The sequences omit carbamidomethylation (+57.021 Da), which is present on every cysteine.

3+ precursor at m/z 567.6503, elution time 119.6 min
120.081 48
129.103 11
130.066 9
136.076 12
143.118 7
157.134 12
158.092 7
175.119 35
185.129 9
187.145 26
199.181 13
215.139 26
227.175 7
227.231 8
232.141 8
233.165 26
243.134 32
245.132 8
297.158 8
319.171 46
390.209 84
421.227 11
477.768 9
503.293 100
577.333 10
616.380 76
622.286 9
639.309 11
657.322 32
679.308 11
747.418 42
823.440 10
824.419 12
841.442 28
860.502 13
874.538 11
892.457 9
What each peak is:
  175.119 y1
  232.141 y2
  319.171 y3
  390.209 y4
  503.293 y5
  616.380 y6
  747.418 y7
  860.502 y8
  657.322 b6
  841.442 b8
  158.092 y1-NH3
  639.309 b6-H2O
  824.419 b8-NH3
  157.134 internal AI-CO
  185.129 internal AI
  199.181 internal LI-CO
  227.175 internal LI
  245.132 internal LM
What it could be:
1) QVEQTAIALMLIASGR	99%
Modified residues: none | Precursor error: -0.0 ppm | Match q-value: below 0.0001 | From protein: HTH-type transcriptional regulator MetR (Pden_2318, A1B4G5) | Taxon: Paracoccus denitrificans | Measured neutral mass: 1699.929 Da | Order not shown by the fragments: Q1-A6, I7-A8

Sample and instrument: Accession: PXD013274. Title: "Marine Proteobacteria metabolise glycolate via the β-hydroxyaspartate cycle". The material is from Paracoccus denitrificans PD1222. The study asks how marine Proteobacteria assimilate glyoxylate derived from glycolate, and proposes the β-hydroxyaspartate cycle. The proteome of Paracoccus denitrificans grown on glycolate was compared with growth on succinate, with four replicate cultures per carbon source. Sample conditions: strain: PD1222; material: cells; time: mid-exponential phase; extract: SDS lysate, tryptic peptides (SP3). Proteolysis: trypsin. Data were collected on Q Exactive.